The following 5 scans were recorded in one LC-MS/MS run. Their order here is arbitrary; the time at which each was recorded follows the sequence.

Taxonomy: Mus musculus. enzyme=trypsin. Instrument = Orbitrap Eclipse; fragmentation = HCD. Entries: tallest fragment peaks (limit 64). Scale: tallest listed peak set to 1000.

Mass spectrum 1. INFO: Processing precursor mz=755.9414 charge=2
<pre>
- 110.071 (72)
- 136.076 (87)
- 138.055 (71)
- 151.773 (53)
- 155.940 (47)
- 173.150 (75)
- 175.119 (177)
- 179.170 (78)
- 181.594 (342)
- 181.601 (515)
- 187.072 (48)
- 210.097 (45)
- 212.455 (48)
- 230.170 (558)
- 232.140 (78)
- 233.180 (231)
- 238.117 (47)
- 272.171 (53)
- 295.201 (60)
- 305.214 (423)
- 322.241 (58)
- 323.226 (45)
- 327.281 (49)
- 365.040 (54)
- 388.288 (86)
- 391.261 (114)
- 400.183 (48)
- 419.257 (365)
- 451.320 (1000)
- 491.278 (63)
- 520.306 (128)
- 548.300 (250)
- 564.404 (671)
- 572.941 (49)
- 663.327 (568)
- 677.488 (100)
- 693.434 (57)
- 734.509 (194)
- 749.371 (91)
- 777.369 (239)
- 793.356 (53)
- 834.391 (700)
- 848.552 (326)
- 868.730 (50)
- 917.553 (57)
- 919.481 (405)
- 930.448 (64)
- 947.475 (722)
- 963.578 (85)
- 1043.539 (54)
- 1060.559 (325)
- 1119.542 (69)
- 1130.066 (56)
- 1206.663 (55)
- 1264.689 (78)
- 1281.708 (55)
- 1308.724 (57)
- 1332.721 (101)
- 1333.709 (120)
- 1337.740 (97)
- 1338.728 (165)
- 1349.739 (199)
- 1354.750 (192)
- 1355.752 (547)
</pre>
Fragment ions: 451.320 [y1 +K[TMTpro]], 564.404 [y2 +I], 677.488 [y3 +I], 734.509 [y4 +G], 848.552 [y5 +N], 963.578 [y6 +D], 419.257 [b1 +[TMTpro]-N], 548.300 [b2 +E], 663.327 [b3 +D], 777.369 [b4 +N], 834.391 [b5 +G], 947.475 [b6 +I], 1060.559 [b7 +I], 930.448 [b6-NH3], 1043.539 [b7-NH3], 391.261 [a1], 520.306 [a2], 749.371 [a4], 919.481 [a6], 400.183 [int(DNGI)], 305.214 [whole tag]
What it could be:
  [TMTpro]-NEDNGIIK[TMTpro] - 99%
tR = 40.1 min

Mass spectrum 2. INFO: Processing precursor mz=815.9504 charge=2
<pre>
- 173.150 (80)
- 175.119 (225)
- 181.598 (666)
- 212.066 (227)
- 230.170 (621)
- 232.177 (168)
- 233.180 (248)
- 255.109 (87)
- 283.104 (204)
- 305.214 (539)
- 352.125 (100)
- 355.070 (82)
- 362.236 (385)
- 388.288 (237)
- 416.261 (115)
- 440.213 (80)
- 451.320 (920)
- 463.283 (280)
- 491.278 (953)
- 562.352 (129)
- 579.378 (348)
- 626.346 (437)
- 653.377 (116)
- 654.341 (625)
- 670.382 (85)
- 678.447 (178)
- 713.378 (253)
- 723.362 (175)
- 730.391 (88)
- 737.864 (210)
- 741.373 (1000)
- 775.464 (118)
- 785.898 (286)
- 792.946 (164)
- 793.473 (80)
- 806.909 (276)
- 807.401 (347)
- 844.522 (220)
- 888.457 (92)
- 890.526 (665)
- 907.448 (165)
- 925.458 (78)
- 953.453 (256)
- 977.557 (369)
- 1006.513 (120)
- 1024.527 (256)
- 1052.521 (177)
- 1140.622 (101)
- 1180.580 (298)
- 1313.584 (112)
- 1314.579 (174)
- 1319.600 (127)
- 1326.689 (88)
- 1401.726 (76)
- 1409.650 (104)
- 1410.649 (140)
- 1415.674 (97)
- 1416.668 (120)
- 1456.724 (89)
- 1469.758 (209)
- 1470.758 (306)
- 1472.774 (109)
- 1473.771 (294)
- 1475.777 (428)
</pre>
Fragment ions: 451.320 [y1 +K[TMTpro]], 579.378 [y2 +Q], 678.447 [y3 +V], 793.473 [y4 +S[Formyl]], 890.526 [y5 +P], 977.557 [y6 +S], 1140.622 [y7 +Y], 362.236 [b1 +[TMTpro]-G], 491.278 [b2 +E], 654.341 [b3 +Y], 741.373 [b4 +S], 953.453 [b6 +PS[Formyl]], 1052.521 [b7 +V], 1180.580 [b8 +Q], 562.352 [y2-NH3], 775.464 [y4-H2O], 723.362 [b4-H2O], 463.283 [a2], 626.346 [a3], 713.378 [a4], 925.458 [a6], 1024.527 [a7], 440.213 [int(PS[Formyl]VQ)], 305.214 [whole tag]
What it could be:
  [TMTpro]-GEYSPS[Formyl]VQK[TMTpro] - 90%
tR = 38.5 min

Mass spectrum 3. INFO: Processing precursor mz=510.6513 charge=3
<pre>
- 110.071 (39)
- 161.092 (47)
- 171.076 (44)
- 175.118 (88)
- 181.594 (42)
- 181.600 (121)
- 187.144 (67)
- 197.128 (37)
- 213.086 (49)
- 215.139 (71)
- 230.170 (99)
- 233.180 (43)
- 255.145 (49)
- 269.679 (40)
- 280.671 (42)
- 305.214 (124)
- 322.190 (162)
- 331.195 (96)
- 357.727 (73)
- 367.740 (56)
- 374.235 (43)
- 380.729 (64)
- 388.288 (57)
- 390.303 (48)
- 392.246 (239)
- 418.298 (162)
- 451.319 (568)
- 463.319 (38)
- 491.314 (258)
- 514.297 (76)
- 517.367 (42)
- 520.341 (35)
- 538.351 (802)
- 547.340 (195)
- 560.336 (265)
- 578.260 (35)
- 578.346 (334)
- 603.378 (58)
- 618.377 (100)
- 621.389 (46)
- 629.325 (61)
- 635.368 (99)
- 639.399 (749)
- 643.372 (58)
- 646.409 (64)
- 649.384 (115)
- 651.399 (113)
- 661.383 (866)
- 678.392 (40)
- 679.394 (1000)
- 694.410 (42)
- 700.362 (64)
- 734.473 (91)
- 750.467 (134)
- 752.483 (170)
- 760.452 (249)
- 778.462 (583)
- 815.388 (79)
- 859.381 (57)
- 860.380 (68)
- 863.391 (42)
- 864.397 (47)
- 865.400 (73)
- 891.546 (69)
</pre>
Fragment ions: 451.319 [y1 +K[TMTpro]], 538.351 [y2 +S], 269.679 [y2^2], 639.399 [y3 +T], 752.483 [y4 +L], 392.246 [b1 +[TMTpro]-S], 491.314 [b2 +V], 578.346 [b3 +S], 679.394 [b4 +T], 778.462 [b5 +V], 891.546 [b6 +L], 520.341 [y2-H2O], 621.389 [y3-H2O], 734.473 [y4-H2O], 367.740 [y4-H2O^2], 560.336 [b3-H2O], 661.383 [b4-H2O], 760.452 [b5-H2O], 463.319 [a2], 651.399 [a4], 750.467 [a5], 187.144 [int(LT-CO)], 197.128 [int(LT-H2O)], 215.139 [int(LT)], 305.214 [whole tag]
What it could be:
  [TMTpro]-SVSTVLTSK[TMTpro] - 99%
tR = 68.0 min

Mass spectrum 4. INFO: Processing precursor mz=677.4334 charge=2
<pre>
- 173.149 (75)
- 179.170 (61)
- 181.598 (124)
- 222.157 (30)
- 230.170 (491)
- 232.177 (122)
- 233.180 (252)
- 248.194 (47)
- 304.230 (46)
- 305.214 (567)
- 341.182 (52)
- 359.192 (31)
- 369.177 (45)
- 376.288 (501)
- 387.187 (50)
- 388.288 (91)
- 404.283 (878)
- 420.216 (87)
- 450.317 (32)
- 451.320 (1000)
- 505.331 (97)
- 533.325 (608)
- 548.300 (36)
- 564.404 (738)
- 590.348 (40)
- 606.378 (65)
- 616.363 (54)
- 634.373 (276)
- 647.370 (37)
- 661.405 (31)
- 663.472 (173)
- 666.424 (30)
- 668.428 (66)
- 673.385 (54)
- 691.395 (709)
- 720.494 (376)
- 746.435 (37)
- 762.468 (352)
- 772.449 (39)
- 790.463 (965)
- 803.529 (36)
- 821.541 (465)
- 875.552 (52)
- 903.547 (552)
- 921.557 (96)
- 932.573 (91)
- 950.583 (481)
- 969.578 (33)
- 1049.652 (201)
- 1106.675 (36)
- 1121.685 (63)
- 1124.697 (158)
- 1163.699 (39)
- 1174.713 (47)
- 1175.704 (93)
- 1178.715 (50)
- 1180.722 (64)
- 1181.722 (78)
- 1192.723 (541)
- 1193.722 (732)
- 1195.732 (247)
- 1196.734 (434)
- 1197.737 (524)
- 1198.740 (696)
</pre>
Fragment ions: 451.320 [y1 +K[TMTpro]], 564.404 [y2 +L], 663.472 [y3 +V], 720.494 [y4 +G], 821.541 [y5 +T], 950.583 [y6 +E], 404.283 [b1 +[TMTpro]-V], 533.325 [b2 +E], 634.373 [b3 +T], 691.395 [b4 +G], 790.463 [b5 +V], 903.547 [b6 +L], 803.529 [y5-H2O], 932.573 [y6-H2O], 616.363 [b3-H2O], 673.385 [b4-H2O], 772.449 [b5-H2O], 376.288 [a1], 505.331 [a2], 606.378 [a3], 762.468 [a5], 875.552 [a6], 668.428 [p-H2O^2], 387.187 [int(ETGV)], 305.214 [whole tag]
What it could be:
  [TMTpro]-VETGVLK[TMTpro] - 99%
tR = 60.0 min

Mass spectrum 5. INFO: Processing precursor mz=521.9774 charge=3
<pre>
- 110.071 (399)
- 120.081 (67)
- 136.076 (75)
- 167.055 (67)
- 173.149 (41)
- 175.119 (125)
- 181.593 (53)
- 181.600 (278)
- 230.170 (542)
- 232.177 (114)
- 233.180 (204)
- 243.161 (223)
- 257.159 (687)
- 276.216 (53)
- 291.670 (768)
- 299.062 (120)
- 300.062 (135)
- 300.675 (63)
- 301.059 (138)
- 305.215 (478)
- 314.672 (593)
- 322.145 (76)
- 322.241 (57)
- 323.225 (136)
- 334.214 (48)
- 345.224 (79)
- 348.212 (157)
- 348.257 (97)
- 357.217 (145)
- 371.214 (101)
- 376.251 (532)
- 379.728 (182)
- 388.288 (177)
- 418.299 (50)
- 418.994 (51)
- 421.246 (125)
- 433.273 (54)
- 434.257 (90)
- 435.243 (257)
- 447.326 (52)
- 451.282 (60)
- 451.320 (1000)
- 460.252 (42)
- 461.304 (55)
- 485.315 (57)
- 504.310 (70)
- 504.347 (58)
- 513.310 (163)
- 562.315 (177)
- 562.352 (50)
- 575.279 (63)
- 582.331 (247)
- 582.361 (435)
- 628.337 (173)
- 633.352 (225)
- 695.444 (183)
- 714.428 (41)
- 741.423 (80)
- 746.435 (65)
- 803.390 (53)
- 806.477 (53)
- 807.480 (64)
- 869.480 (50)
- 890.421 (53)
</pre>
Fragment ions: 451.320 [y1 +K[TMTpro]], 582.361 [y2 +M], 695.444 [y3 +I], 376.251 [b1 +[TMTpro]-A], 513.310 [b2 +H], 257.159 [b2^2], 628.337 [b3 +S[Formyl]], 314.672 [b3^2], 741.423 [b4 +I], 371.214 [b4^2], 869.480 [b5 +Q], 435.243 [b5^2], 806.477 [y4-NH3], 348.257 [a1], 485.315 [a2], 110.071 [immonium H], 305.215 [whole tag]
What it could be:
  [TMTpro]-AHS[Formyl]IQIMK[TMTpro] - 90%
tR = 54.8 min